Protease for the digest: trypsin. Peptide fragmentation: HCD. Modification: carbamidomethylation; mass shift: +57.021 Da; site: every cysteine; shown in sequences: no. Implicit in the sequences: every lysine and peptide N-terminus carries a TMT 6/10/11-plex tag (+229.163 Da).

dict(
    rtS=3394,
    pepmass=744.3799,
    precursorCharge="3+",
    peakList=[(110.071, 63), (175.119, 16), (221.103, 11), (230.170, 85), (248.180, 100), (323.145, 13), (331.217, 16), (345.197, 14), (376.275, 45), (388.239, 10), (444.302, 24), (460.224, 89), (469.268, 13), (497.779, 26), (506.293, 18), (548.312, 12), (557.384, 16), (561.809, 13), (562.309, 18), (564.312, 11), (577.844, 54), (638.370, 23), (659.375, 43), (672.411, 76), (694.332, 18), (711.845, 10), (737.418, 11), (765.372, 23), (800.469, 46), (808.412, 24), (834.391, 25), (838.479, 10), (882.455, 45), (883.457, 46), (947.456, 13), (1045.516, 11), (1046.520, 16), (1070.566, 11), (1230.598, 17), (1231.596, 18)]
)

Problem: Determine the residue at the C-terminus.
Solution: R, arginine.

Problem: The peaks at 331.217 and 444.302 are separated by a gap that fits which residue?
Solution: The gap comes to 113.085. The residue that fits is leucine or isoleucine (L/I), residue mass 113.084.

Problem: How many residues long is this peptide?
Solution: Its length is 16 residues.

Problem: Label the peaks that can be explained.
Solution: imm H = 110.07 | y1+ = 175.12 | intact tag = 230.17 | internal QHG = 323.15 | b1+ = 331.22 | b2+ = 444.30 | b6++ = 469.27 | b7++ = 497.78 | b3+ = 557.38 | b8++ = 561.81 | b8++ M+1 = 562.31 | b4+ = 672.41 | b5+ = 800.47 | y7-CH4SO+ = 882.46 | y7-CH4SO+ M+1 = 883.46 | y8-CH4SO+ = 1045.52 | y10-CH4SO+ = 1230.60 | y10-CH4SO+ M+1 = 1231.60

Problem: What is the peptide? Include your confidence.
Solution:
#1 TLLDQHGQYPVWM[+15.9949]NQR - secure

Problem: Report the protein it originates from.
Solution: Protein LLP homolog (Llph, Q9D945, Mus musculus), residues 89 to 104.